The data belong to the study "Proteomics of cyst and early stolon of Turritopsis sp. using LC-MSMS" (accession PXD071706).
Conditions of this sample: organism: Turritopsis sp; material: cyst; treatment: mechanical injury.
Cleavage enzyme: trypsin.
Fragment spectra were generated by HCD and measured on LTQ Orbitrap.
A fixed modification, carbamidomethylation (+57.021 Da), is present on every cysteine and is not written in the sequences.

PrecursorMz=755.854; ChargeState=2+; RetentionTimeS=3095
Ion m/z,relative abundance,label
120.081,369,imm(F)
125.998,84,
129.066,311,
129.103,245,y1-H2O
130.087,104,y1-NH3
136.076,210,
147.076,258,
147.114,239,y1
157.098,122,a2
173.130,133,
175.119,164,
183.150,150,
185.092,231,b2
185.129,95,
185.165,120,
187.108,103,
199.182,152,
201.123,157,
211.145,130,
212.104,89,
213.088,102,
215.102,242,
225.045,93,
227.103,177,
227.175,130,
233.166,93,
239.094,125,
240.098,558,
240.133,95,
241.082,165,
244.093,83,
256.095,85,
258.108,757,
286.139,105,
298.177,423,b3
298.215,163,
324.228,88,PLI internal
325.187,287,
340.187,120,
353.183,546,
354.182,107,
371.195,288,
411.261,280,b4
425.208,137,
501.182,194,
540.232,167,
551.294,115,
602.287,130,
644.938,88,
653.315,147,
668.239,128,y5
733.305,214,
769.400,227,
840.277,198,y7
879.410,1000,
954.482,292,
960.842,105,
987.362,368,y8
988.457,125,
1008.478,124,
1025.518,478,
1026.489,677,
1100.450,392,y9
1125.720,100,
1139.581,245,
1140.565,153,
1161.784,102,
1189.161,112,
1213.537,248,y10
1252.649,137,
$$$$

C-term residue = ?
K, lysine.

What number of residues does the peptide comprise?
It contains 13 residues.

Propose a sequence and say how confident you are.
SPLIIFGDCDMDK [99%]

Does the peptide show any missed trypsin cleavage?
None present.

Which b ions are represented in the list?
b2, b3 and b4.